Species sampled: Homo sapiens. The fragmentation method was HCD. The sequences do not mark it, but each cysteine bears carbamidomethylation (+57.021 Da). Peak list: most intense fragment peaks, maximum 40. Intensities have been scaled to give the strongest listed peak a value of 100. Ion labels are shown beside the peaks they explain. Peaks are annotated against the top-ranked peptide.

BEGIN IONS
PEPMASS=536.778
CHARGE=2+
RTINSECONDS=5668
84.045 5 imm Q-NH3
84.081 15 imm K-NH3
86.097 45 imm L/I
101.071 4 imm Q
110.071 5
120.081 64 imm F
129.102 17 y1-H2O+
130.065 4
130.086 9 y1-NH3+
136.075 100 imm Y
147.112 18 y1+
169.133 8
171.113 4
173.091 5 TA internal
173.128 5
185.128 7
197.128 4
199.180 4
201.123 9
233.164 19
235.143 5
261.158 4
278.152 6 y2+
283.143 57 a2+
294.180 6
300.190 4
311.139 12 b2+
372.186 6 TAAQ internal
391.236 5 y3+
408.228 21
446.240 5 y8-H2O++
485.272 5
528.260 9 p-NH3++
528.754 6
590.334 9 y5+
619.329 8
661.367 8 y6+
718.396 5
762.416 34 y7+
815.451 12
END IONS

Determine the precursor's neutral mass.
Neutral mass: 1071.541 Da; formula: (m/z − 1.00728) × 2.

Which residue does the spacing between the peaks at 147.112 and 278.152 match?
The gap is 131.040, which matches methionine (M), residue mass 131.040.

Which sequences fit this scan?
1. YFTAAQLMK (near certain, 99%)

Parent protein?
Cell division cycle protein 16 homolog (CDC16, Q13042), residues 357 to 365.